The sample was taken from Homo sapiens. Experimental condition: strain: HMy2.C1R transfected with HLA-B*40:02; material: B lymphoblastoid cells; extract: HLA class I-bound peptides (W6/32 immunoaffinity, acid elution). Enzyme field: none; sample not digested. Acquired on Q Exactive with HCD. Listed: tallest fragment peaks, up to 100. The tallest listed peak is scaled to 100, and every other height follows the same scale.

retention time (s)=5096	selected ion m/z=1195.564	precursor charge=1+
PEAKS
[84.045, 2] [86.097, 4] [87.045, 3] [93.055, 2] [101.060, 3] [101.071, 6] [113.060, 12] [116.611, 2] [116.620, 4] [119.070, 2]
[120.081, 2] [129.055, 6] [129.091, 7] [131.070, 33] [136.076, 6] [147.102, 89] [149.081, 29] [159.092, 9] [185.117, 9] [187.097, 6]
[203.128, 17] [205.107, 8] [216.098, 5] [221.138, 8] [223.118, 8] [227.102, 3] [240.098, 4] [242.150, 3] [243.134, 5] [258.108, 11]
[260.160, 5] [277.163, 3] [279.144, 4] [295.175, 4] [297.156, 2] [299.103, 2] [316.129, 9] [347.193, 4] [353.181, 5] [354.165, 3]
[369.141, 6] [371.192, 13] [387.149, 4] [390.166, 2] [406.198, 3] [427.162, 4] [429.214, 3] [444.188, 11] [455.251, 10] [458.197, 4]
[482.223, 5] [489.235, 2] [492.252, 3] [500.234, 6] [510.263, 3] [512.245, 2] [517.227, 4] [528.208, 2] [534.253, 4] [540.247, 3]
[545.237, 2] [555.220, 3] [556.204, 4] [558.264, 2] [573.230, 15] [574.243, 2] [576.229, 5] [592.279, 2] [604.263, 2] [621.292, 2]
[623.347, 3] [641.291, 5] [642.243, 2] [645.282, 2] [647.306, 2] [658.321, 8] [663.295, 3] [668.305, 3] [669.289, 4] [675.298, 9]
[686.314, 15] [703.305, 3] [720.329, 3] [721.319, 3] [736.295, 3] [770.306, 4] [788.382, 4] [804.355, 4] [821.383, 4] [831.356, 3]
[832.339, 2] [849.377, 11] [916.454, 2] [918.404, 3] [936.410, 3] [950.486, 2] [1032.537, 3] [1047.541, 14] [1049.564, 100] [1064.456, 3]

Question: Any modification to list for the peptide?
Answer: No, nothing to report.

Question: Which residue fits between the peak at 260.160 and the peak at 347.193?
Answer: Subtraction gives 87.033, which matches the residue mass of serine (S) (87.032).

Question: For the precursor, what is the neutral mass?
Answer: It comes to 1194.557 Da, via (m/z − 1.00728) × 1.

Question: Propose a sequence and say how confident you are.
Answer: WEQELYSQL 99%

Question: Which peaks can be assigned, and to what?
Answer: 260.160 [y2], 347.193 [y3], 316.129 [b2], 444.188 [b3], 573.230 [b4], 686.314 [b5], 849.377 [b6], 936.410 [b7], 242.150 [y2-H2O], 555.220 [b4-H2O], 556.204 [b4-NH3], 668.305 [b5-H2O], 669.289 [b5-NH3], 918.404 [b7-H2O], 545.237 [a4], 658.321 [a5], 821.383 [a6], 84.045 [imm E-H2O], 86.097 [imm L/I], 101.071 [imm Q], 136.076 [imm Y], 159.092 [imm W]

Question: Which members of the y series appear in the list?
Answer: y2 and y3.

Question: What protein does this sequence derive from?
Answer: Actin nucleation-promoting factor WAS (WAS, P42768), residues 97 to 105.

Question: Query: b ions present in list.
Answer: b2, b3, b4, b5, b6 and b7.

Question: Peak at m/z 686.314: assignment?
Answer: m/z 686.314 = b5; the first 5 residues (WEQEL), charge 1+.